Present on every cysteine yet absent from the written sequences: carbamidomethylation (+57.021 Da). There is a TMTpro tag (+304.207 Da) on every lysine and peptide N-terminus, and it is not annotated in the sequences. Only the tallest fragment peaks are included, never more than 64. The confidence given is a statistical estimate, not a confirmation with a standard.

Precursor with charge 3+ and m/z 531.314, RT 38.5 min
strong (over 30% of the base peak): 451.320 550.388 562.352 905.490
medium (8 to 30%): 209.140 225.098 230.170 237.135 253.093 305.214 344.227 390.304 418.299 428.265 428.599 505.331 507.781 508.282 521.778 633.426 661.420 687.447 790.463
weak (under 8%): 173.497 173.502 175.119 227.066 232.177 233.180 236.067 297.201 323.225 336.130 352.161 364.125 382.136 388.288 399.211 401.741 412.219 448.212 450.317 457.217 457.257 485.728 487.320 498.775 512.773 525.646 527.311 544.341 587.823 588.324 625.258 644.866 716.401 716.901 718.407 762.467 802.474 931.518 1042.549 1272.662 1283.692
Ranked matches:
- LSGVEDHVK (99%)
Modified residues: only the fixed ones
Elemental formula: C58[13C]14H120N14[15N]4O21
Monoisotopic mass: 1590.9227 Da
Share of listed intensity explained: 73%
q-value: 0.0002
Neutral mass: 1590.920 Da
Order not shown by the fragments: none
Peak labels: 209.140 internal HV-28; 225.098 internal DH-28; 237.135 internal HV; 253.093 internal DH; 305.214 whole tag; 344.227 y3^2; 352.161 internal DHV; 364.125 internal EDH-18; 382.136 internal EDH; 390.304 a1; 401.741 y4^2; 418.299 b1; 451.320 y1; 457.257 y5-18^2; 487.320 b2-18; 505.331 b2; 512.773 b7-18^2; 521.778 b7^2; 544.341 b3-18; 550.388 y2; 562.352 b3; 587.823 y8^2; 588.324 y8^2 M+1; 633.426 a4; 661.420 b4; 687.447 y3; 762.467 a5; 790.463 b5; 802.474 y4; 905.490 b6; 931.518 y5; 1042.549 b7

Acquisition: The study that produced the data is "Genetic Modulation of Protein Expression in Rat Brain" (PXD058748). The biological source of the sample is Rattus norvegicus. The protein sample was treated with trypsin for digestion. The spectra come from Orbitrap Fusion, and fragmentation was by HCD.